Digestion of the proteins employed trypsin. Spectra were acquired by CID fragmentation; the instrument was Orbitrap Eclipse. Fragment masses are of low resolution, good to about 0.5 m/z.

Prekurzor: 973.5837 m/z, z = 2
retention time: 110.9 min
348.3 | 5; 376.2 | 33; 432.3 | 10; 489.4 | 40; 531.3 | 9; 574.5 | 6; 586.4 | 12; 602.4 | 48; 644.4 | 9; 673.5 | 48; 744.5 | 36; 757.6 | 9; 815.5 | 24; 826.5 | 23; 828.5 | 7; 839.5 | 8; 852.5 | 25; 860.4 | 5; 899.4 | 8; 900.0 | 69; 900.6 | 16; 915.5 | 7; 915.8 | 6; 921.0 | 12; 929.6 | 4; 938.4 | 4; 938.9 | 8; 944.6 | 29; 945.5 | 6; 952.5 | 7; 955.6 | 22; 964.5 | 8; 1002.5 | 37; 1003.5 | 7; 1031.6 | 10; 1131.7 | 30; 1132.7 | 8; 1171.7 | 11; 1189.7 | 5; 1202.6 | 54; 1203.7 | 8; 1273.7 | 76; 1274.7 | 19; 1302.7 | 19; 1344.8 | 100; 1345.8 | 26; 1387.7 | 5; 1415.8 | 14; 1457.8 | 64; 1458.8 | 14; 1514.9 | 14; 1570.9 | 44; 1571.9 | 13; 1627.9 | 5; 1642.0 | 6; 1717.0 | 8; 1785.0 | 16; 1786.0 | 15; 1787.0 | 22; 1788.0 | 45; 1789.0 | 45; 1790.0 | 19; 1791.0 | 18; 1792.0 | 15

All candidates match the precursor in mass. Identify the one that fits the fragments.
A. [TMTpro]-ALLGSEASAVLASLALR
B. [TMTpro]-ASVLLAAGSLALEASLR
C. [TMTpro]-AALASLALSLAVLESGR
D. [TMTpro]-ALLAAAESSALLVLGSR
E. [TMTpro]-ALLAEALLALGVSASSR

D fits best.

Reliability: 0.99
Fragment annotation: y4 432.3, y5 531.3, y6 644.4, y7 757.6, y8 828.5, y9 915.5, y10 1002.5, y11 1131.7, y12 1202.6, y13 1273.7, y14 1344.8, y15 1457.8, y16 1570.9, b1 376.2, b2 489.4, b3 602.4, b4 673.5, b5 744.5, b6 815.5, b7 944.6, b8 1031.6, b10 1189.7, b11 1302.7, b12 1415.8, b13 1514.9, b14 1627.9, b10-H2O 1171.7, a1 348.3, a3 574.5, precursor-H2O^2+ 964.5, b7 13C 945.5, y10 13C 1003.5, y11 13C 1132.7, y12 13C 1203.7, y13 13C 1274.7, y14 13C 1345.8, y15 13C 1458.8, y16 13C 1571.9